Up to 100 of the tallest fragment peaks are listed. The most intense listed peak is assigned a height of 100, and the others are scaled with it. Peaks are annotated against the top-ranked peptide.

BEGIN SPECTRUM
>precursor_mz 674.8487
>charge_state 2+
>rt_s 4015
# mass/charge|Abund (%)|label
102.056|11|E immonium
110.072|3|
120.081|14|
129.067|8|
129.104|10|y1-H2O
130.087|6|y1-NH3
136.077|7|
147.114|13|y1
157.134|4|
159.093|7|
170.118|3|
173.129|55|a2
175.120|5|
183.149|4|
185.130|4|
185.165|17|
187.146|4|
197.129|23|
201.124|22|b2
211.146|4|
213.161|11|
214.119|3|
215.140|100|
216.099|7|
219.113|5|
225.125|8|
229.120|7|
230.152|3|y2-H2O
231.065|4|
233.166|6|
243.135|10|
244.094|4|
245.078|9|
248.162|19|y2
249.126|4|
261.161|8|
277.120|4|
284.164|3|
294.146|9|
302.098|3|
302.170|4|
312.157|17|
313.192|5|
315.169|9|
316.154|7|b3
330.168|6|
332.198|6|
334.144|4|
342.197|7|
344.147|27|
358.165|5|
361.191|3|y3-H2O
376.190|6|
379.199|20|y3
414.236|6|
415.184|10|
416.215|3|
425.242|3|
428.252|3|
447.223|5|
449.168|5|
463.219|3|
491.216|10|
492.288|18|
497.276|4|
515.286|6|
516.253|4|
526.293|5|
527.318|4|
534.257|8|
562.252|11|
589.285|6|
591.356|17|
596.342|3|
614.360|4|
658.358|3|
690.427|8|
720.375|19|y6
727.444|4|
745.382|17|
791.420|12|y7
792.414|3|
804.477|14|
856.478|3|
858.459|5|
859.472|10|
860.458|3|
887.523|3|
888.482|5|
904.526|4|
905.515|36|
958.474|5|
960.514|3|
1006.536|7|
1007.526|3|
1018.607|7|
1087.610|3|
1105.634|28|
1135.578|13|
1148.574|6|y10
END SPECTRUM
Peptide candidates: {"SLDELAPLMMTK": 0.98}
Calculated mass: 1347.6778 Da; Share of listed intensity explained: 22%; Cleavages seen: 7 of 11; Order not fixed by the main ion series: S1-L2, E4-L5, P7-M9
Probably co-isolated: EISLTNVVLMTK/2 at m/z 674.38, with b2 243.135, b3 330.168, y4 492.288, y5 591.356, y6 690.427, b8 856.478, y8 905.515, y9 1018.607, y10 1105.634

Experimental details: Sample origin: Saccharomyces cerevisiae. The sample: material: mitochondria; genotype: fmp40 deletion; method: Orbitrap Exploris 480, DDA positive mode. The proteins were cleaved with trypsin. Tandem mass spectra were obtained by HCD.